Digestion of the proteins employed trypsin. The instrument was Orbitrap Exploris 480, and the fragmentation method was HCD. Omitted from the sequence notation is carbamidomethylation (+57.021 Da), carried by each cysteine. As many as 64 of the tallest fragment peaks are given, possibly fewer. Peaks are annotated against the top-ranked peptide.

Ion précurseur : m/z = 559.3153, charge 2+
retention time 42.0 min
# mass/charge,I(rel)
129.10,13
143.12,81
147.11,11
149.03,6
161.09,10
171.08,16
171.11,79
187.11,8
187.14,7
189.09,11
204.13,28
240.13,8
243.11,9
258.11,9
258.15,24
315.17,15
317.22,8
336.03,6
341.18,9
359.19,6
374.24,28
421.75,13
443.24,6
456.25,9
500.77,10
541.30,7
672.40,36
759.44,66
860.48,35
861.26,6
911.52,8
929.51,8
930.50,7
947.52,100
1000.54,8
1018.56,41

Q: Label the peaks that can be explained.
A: 147.11 = y1; 204.13 = y2; 317.22 = y3; 374.24 = y4; 672.40 = y7; 759.44 = y8; 860.48 = y9; 947.52 = y10; 1018.56 = y11; 171.11 = b2; 258.15 = b3; 359.19 = b4; 129.10 = y1-H2O; 187.11 = y2-NH3; 421.75 = y9-H2O²⁺; 929.51 = y10-H2O; 930.50 = y10-NH3; 1000.54 = y11-H2O; 500.77 = y11-H2O²⁺; 240.13 = b3-H2O; 341.18 = b4-H2O; 541.30 = b6-H2O; 143.12 = a2; 161.09 = internal-ST-CO; 171.08 = internal-ST-H2O; 189.09 = internal-ST; 243.11 = internal-GQG

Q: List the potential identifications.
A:
#1 VASTSLGQGIGK (99%)

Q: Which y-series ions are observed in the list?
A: y1, y2, y3, y4, y7, y8, y9, y10 and y11.